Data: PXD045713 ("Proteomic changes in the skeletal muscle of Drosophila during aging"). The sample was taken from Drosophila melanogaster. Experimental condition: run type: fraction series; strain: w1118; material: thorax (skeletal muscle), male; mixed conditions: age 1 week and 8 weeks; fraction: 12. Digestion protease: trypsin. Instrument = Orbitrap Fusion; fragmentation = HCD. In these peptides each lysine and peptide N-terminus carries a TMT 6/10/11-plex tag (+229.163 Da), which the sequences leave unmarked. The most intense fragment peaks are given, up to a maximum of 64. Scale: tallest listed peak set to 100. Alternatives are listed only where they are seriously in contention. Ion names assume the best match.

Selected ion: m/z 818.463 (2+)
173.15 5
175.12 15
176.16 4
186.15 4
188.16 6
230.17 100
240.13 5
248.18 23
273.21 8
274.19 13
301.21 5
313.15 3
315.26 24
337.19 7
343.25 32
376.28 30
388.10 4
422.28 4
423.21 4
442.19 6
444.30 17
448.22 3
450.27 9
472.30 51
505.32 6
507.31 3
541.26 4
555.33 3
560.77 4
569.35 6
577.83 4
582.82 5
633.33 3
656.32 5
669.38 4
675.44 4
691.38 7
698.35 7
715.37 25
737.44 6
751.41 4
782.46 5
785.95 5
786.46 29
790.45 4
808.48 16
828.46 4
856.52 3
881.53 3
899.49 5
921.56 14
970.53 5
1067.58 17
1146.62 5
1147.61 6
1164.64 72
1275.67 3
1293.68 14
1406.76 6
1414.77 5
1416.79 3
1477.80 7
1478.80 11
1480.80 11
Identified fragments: y1 +R (175.12), y2 +V (274.19), y6 (715.37), y7 +I (828.46), y8 +A (899.49), y9 +A (970.53), y10 +P (1067.58), y11 +P (1164.64), y11 2+ (582.82), y12 +E (1293.68), b1 +I (343.25), b2 +E (472.30), b3 +P (569.35), b5 +PA (737.44), b6 +A (808.48), b7 +I (921.56), y6-NH3 (698.35), y11-H2O (1146.62), y11-NH3 (1147.61), y12-H2O (1275.67), a1 (315.26), a2 (444.30), int PAA (240.13), int PSQ (313.15), int PPAA (337.19), int PSQE (442.19), int PPAAI (450.27), int PSQEV (541.26), intact tag (230.17)
ID: IEPPAAIPSQEVR
Reliability: 99%
Calculated monoisotopic mass: 1634.9195 Da
Share of listed intensity explained: 67%
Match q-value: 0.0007
From protein: Anion exchange protein (Ndae1, Q8IPI3)
Species: Drosophila melanogaster
Precursor neutral mass: 1634.911 Da